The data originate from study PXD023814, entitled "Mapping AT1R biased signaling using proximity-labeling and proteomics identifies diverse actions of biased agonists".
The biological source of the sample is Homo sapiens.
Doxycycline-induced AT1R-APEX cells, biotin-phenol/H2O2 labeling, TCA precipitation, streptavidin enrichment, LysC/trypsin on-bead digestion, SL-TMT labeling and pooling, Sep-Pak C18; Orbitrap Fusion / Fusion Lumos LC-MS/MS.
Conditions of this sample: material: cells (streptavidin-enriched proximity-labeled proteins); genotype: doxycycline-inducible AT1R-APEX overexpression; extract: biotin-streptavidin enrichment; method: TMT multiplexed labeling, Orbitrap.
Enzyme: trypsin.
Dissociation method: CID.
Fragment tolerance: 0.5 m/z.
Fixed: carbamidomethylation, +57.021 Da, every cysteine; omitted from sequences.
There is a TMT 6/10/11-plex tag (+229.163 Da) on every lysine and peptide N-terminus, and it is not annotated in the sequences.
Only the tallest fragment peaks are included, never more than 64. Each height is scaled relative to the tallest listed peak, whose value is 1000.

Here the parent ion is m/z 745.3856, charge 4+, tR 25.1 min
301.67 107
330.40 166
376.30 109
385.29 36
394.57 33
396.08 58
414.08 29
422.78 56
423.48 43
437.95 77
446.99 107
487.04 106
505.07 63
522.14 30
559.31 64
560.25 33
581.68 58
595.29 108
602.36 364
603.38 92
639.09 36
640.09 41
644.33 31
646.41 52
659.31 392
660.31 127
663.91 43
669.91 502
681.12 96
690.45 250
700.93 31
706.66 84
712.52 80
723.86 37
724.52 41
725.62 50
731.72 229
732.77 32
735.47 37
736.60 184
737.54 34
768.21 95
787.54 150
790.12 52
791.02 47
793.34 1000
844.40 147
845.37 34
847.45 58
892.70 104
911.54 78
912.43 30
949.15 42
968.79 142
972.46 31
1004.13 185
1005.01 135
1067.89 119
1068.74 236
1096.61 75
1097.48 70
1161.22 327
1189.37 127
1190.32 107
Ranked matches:
1. EHVPVTPQCTLSDQNAQGQGPEK [0.99]
Mods: only the fixed ones; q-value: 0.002; Residues whose order the peaks leave open: E1-V3, P4-T6, P7-Q8, C9-S12, P21-E22
Fragment assignments:
301.67 107 y3²⁺
330.40 166 y4²⁺
376.30 109 y1
385.29 36 n/a
394.57 33 n/a
396.08 58 n/a
414.08 29 n/a
422.78 56 y6²⁺
423.48 43 n/a
437.95 77 n/a
446.99 107 b6²⁺
487.04 106 y7²⁺
505.07 63 n/a
522.14 30 n/a
559.31 64 b8²⁺
560.25 33 n/a
581.68 58 n/a
595.29 108 b3
602.36 364 y3
603.38 92 y3+i
639.09 36 n/a
640.09 41 n/a
644.33 31 n/a
646.41 52 n/a
659.31 392 y4
660.31 127 y4+i
663.91 43 n/a
669.91 502 n/a
681.12 96 n/a
690.45 250 n/a
700.93 31 y11²⁺
706.66 84 n/a
712.52 80 n/a
723.86 37 n/a
724.52 41 n/a
725.62 50 n/a
731.72 229 n/a
732.77 32 n/a
735.47 37 n/a
736.60 184 n/a
737.54 34 n/a
768.21 95 n/a
787.54 150 y5
790.12 52 b12²⁺
791.02 47 n/a
793.34 1000 n/a
844.40 147 y6
845.37 34 y6+i
847.45 58 b13²⁺
892.70 104 b6
911.54 78 b14²⁺
912.43 30 n/a
949.15 42 n/a
968.79 142 b15²⁺
972.46 31 y7
1004.13 185 b16²⁺
1005.01 135 n/a
1067.89 119 b17²⁺
1068.74 236 n/a
1096.61 75 b18²⁺
1097.48 70 n/a
1161.22 327 n/a
1189.37 127 b20²⁺
1190.32 107 n/a